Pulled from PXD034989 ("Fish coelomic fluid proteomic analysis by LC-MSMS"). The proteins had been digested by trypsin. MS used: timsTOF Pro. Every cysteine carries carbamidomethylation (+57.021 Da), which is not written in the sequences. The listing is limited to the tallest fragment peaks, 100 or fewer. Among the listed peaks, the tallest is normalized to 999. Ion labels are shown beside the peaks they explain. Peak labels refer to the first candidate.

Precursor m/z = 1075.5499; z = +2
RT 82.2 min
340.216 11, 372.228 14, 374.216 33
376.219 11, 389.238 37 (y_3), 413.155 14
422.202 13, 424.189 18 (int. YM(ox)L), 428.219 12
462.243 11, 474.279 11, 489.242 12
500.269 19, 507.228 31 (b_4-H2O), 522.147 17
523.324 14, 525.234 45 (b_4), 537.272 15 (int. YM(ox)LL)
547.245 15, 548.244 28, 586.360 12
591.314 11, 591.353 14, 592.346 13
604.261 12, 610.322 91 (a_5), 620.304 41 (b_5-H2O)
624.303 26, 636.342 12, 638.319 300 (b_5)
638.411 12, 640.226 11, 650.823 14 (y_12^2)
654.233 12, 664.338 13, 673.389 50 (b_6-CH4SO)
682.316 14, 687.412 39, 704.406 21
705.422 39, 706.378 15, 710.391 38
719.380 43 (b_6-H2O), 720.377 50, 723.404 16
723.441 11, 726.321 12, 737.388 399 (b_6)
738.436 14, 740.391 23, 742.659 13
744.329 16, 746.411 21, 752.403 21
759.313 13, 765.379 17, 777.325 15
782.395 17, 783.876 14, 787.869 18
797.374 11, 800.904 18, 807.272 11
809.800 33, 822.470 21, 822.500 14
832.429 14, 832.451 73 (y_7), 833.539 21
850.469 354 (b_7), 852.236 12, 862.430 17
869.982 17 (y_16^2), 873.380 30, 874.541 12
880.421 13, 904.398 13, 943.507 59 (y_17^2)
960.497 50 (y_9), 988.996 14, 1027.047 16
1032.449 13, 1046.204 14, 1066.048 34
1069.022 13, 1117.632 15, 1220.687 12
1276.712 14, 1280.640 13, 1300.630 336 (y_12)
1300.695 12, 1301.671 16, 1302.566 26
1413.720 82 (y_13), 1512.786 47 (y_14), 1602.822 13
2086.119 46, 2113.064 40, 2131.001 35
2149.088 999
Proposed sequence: TYM(ox)LLVLPNEGASLQDIEK, probability 0.99
Modifications: oxidation on M3; Molecular formula: C95H156N22O32S; Calculated monoisotopic mass: 2149.0977 Da; Precursor mass error: -5.8 ppm; Bond coverage: 9 of 18